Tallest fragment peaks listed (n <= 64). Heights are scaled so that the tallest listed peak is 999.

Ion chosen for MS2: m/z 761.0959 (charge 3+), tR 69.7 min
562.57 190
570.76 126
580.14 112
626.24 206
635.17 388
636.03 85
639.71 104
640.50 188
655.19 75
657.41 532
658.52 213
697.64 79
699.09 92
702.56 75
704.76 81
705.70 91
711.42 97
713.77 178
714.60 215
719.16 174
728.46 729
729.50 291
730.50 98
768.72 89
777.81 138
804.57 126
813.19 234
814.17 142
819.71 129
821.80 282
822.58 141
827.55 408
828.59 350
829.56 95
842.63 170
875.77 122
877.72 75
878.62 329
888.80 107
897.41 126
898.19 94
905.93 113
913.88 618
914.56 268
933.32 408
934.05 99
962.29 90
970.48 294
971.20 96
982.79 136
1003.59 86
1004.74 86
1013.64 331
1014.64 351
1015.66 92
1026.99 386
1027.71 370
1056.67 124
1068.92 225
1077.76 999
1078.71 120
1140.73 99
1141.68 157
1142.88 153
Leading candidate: KTLLALFTDHQWVAPAVATAK
Confidence: 99%
Competing matches: none close
Mods: none
Molecular formula: C107H169N27O28
Monoisotopic mass: 2280.2630 Da
Precursor error: +1.2 ppm
Matched intensity: 35%
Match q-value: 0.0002
Order not shown by the fragments: K1-T2, A5-L6, F7-T8, P15-A18, T19-K21
Fragment annotation:
562.57 190 unassigned
570.76 126 unassigned
580.14 112 unassigned
626.24 206 unassigned
635.17 388 b11^2
636.03 85 unassigned
639.71 104 unassigned
640.50 188 b6
655.19 75 b18^3
657.41 532 y7
658.52 213 y7 M+1
697.64 79 y13^2
699.09 92 unassigned
702.56 75 unassigned
704.76 81 unassigned
705.70 91 unassigned
711.42 97 y8-NH3
713.77 178 unassigned
714.60 215 unassigned
719.16 174 unassigned
728.46 729 y8
729.50 291 y8 M+1
730.50 98 unassigned
768.72 89 unassigned
777.81 138 unassigned
804.57 126 unassigned
813.19 234 unassigned
814.17 142 unassigned
819.71 129 unassigned
821.80 282 unassigned
822.58 141 unassigned
827.55 408 y9
828.59 350 unassigned
829.56 95 unassigned
842.63 170 unassigned
875.77 122 unassigned
877.72 75 unassigned
878.62 329 unassigned
888.80 107 unassigned
897.41 126 unassigned
898.19 94 unassigned
905.93 113 unassigned
913.88 618 y17^2
914.56 268 unassigned
933.32 408 unassigned
934.05 99 unassigned
962.29 90 unassigned
970.48 294 unassigned
971.20 96 unassigned
982.79 136 unassigned
1003.59 86 b9
1004.74 86 unassigned
1013.64 331 y10
1014.64 351 unassigned
1015.66 92 unassigned
1026.99 386 y19^2
1027.71 370 unassigned
1056.67 124 unassigned
1068.92 225 unassigned
1077.76 999 unassigned
1078.71 120 unassigned
1140.73 99 b10
1141.68 157 y11
1142.88 153 unassigned

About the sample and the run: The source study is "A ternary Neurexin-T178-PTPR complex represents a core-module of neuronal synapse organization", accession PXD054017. The study covers Mus musculus and Rattus norvegicus. Sample conditions: material: brain membrane fraction; treatment: affinity purification with anti-GBRG2; method: Orbitrap Elite, CID top10. The peptides result from digestion with trypsin. Low-resolution MS/MS; allow 0.5 m/z on fragment masses.